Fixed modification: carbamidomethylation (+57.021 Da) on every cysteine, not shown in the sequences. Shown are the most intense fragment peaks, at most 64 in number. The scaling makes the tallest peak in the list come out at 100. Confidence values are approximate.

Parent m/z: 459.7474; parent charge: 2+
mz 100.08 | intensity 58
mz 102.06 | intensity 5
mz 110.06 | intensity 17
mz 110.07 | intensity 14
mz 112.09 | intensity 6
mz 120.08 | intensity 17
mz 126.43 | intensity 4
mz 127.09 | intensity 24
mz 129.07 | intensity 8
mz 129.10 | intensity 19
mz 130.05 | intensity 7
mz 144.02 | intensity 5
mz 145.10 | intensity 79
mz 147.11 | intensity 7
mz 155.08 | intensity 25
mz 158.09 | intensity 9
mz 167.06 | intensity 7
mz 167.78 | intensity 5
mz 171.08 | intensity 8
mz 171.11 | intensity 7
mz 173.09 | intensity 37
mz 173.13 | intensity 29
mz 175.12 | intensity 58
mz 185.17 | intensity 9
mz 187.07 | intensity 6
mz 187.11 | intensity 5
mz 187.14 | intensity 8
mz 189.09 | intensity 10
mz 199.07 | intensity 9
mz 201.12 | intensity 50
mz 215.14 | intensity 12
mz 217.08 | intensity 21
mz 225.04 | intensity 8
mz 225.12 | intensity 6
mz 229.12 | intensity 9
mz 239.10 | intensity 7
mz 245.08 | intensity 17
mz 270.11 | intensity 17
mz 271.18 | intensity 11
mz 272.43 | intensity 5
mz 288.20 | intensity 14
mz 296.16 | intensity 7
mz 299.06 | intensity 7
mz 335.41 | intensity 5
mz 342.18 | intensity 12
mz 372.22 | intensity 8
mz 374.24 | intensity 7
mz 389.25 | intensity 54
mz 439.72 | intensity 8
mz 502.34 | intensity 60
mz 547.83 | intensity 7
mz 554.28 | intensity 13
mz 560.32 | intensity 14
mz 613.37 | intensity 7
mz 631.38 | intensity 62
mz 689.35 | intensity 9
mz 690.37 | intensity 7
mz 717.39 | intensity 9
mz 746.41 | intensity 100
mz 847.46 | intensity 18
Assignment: ATDELTLR, confident, 99%
Modifications: none
Formula: C38H67N11O15
Calculated mass: 917.4818 Da
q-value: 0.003
Observed mass: 917.480 Da
Interpreted peaks:
mz 100.08 | intensity 58 | annotation unknown
mz 102.06 | intensity 5 | annotation Imm-E
mz 110.06 | intensity 17 | annotation unknown
mz 110.07 | intensity 14 | annotation unknown
mz 112.09 | intensity 6 | annotation Imm-R-NH3
mz 120.08 | intensity 17 | annotation unknown
mz 126.43 | intensity 4 | annotation unknown
mz 127.09 | intensity 24 | annotation unknown
mz 129.07 | intensity 8 | annotation unknown
mz 129.10 | intensity 19 | annotation unknown
mz 130.05 | intensity 7 | annotation unknown
mz 144.02 | intensity 5 | annotation unknown
mz 145.10 | intensity 79 | annotation a2+
mz 147.11 | intensity 7 | annotation unknown
mz 155.08 | intensity 25 | annotation b2-H2O+
mz 158.09 | intensity 9 | annotation y1-NH3+
mz 167.06 | intensity 7 | annotation unknown
mz 167.78 | intensity 5 | annotation unknown
mz 171.08 | intensity 8 | annotation unknown
mz 171.11 | intensity 7 | annotation unknown
mz 173.09 | intensity 37 | annotation b2+
mz 173.13 | intensity 29 | annotation unknown
mz 175.12 | intensity 58 | annotation y1+
mz 185.17 | intensity 9 | annotation unknown
mz 187.07 | intensity 6 | annotation unknown
mz 187.11 | intensity 5 | annotation unknown
mz 187.14 | intensity 8 | annotation internal-LT-CO
mz 189.09 | intensity 10 | annotation internal-TD-CO
mz 199.07 | intensity 9 | annotation internal-TD-H2O
mz 201.12 | intensity 50 | annotation unknown
mz 215.14 | intensity 12 | annotation internal-LT
mz 217.08 | intensity 21 | annotation internal-TD
mz 225.04 | intensity 8 | annotation unknown
mz 225.12 | intensity 6 | annotation unknown
mz 229.12 | intensity 9 | annotation unknown
mz 239.10 | intensity 7 | annotation unknown
mz 245.08 | intensity 17 | annotation internal-DE
mz 270.11 | intensity 17 | annotation b3-H2O+
mz 271.18 | intensity 11 | annotation y2-NH3+
mz 272.43 | intensity 5 | annotation unknown
mz 288.20 | intensity 14 | annotation y2+
mz 296.16 | intensity 7 | annotation unknown
mz 299.06 | intensity 7 | annotation unknown
mz 335.41 | intensity 5 | annotation unknown
mz 342.18 | intensity 12 | annotation unknown
mz 372.22 | intensity 8 | annotation y3-NH3+
mz 374.24 | intensity 7 | annotation unknown
mz 389.25 | intensity 54 | annotation y3+
mz 439.72 | intensity 8 | annotation unknown
mz 502.34 | intensity 60 | annotation y4+
mz 547.83 | intensity 7 | annotation unknown
mz 554.28 | intensity 13 | annotation unknown
mz 560.32 | intensity 14 | annotation unknown
mz 613.37 | intensity 7 | annotation y5-H2O+
mz 631.38 | intensity 62 | annotation y5+
mz 689.35 | intensity 9 | annotation unknown
mz 690.37 | intensity 7 | annotation unknown
mz 717.39 | intensity 9 | annotation unknown
mz 746.41 | intensity 100 | annotation y6+
mz 847.46 | intensity 18 | annotation y7+

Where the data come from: Protease for the digest: trypsin. Peptides were fragmented with HCD and the spectra were recorded on Q Exactive HF.